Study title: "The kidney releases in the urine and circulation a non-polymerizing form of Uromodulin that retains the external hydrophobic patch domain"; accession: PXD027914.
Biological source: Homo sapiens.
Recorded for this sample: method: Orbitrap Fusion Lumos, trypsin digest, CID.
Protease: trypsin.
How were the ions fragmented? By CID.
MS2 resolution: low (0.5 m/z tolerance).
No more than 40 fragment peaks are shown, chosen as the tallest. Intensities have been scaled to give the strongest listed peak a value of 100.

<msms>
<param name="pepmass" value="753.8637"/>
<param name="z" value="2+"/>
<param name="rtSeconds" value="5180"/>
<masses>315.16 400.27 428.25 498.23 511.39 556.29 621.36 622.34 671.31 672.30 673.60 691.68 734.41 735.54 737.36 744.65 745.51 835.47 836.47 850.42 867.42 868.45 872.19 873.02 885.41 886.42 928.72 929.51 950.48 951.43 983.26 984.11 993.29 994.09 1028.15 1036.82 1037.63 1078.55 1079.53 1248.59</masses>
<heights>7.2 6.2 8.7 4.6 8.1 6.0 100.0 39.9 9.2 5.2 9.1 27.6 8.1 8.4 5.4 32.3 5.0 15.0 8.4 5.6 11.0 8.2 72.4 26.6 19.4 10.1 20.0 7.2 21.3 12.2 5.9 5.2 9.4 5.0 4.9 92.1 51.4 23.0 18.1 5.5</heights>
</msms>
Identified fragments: [(315.16, "b3"), (400.27, "a4"), (428.25, "b4"), (556.29, "b5"), (621.36, "y4"), (622.34, "y4 13C"), (671.31, "b6"), (672.30, "b6 13C"), (673.60, "y11^2"), (734.41, "y5"), (744.65, "prec-H2O^2"), (835.47, "y6"), (836.47, "y6 13C"), (867.42, "b8-H2O"), (885.41, "b8"), (886.42, "b8 13C"), (950.48, "y7"), (951.43, "y7 13C"), (1078.55, "y8"), (1079.53, "y8 13C"), (1248.59, "y10")]
First choice: C[+57.0215]PGLQN[+0.9840]TIPWYR as its M+1 isotope
Conf.: 0.90
Mods: carbamidomethylation on C1 and deamidation on N6
Molecular formula: C68H100N18O19S
Monoisotopic mass: 1504.7133 Da
Bonds covered: 8 of 11
Source protein: IgGFc-binding protein (FCGBP, Q9Y6R7)
Residues: 5265-5276
Protein's organism: Homo sapiens